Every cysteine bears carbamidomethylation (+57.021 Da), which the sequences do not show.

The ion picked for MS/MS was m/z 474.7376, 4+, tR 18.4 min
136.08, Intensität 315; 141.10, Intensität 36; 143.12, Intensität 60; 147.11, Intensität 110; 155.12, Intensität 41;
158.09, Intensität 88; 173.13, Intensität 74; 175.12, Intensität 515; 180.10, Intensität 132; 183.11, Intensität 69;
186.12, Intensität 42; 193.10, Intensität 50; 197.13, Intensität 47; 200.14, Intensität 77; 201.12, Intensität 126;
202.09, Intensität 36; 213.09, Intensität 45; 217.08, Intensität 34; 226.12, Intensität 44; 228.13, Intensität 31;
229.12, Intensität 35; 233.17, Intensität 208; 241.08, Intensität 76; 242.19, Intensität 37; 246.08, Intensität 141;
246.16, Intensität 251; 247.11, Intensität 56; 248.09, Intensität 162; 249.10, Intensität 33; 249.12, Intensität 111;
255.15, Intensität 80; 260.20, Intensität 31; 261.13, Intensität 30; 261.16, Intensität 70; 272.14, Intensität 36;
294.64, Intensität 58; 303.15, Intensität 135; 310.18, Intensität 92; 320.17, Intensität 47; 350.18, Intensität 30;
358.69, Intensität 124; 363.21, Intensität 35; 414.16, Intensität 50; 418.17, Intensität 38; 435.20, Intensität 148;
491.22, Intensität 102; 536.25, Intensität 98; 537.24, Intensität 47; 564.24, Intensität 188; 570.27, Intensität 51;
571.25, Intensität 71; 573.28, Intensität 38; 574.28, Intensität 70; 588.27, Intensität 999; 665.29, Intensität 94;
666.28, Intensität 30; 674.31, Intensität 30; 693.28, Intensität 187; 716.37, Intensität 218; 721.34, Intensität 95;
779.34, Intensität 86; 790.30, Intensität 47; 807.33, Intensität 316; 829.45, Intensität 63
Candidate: YRDEENIFIKPSNDR (near certain)
Theoretical neutral mass: 1894.9173 Da
Intensity explained: 64%
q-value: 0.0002
Source protein: Actin-related protein 2/3 complex subunit 2 (ARC35, P53731)
Position in protein: 172-186
Taxon: Saccharomyces cerevisiae
What each peak is:
  175.12 y1
  491.22 y4
  588.27 y5
  294.64 y5++
  716.37 y6
  358.69 y6++
  829.45 y7
  320.17 b2
  435.20 b3
  564.24 b4
  693.28 b5
  807.33 b6
  158.09 y1-NH3
  272.14 y2-H2O
  570.27 y5-H2O
  571.25 y5-NH3
  350.18 y6-NH3++
  303.15 b2-NH3
  418.17 b3-NH3
  790.30 b6-NH3
  536.25 a4
  665.29 a5
  200.14 int. NI-CO
  228.13 int. NI
  233.17 int. IF-CO
  242.19 int. IK
  261.16 int. IF
  414.16 int. PSND
  136.08 immonium Y

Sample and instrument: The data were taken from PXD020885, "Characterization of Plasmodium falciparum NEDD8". Taxon: Saccharomyces cerevisiae. Experimental condition: strain: BY4741; material: anti-HA immunoprecipitate of cell lysate; genotype: rub1 deletion expressing HA-tagged P. falciparum NEDD8; treatment: anti-HA immunoprecipitation; medium: YPD; extract: in-gel tryptic digest. Protein digestion was performed with trypsin. MS2 spectra: HCD, acquired on Q Exactive HF.